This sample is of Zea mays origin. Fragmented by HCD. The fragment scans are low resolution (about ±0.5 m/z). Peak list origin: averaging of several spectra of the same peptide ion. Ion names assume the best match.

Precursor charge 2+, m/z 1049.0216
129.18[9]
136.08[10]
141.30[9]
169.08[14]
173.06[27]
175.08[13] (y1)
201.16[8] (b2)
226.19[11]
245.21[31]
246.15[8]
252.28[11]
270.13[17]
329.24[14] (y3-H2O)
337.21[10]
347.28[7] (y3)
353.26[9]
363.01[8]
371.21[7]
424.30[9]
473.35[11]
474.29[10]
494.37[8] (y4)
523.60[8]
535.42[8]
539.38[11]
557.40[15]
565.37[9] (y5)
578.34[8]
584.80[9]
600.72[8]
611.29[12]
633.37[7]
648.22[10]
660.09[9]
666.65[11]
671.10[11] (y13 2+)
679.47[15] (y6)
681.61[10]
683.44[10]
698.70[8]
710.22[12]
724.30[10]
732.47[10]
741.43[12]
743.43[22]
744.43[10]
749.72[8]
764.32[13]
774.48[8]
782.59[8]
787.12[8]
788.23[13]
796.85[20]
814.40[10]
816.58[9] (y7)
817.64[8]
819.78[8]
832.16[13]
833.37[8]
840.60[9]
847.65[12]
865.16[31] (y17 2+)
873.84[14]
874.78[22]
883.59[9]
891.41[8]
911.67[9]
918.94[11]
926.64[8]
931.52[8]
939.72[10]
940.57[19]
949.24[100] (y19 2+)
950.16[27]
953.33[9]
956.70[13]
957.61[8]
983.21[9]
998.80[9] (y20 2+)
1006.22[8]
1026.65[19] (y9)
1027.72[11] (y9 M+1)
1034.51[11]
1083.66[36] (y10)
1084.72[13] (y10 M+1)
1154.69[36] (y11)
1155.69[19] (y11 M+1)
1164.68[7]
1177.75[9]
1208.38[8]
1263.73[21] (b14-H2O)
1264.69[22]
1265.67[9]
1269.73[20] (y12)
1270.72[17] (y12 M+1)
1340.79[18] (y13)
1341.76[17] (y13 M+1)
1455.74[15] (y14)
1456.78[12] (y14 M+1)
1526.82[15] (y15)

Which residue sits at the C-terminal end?
Residue: arginine (R).

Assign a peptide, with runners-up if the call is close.
TVPATTADADAGPLHNAFTAR (near certain)

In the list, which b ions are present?
b2.